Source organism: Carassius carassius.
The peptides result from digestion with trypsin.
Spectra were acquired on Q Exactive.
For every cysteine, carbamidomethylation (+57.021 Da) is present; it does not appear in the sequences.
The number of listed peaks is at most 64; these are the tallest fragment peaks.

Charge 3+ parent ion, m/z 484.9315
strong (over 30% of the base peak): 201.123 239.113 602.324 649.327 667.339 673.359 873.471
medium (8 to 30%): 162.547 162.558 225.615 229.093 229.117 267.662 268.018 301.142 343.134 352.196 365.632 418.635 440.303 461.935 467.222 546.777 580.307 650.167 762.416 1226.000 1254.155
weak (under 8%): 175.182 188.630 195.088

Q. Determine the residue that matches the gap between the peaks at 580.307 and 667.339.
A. Gap 87.032: serine (S), residue mass 87.032.

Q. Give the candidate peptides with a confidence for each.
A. DLTHLSLANNNIK
Confidence: 99%

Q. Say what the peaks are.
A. 201.123 a_2; 229.093 internal NN; 229.117 b_2; 239.113 internal TH; 343.134 internal NNN; 352.196 internal LTH; 467.222 b_4; 580.307 b_5; 602.324 y_5; 649.327 b_6-H2O; 667.339 b_6; 673.359 y_6; 762.416 b_7-H2O; 873.471 y_8

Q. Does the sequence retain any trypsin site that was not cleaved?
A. No, none.

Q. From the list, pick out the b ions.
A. b2, b4, b5 and b6.

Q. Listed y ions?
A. y5, y6 and y8.

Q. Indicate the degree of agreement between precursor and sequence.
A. That is an error of -0.4 ppm, since the calculated m/z is 484.9317.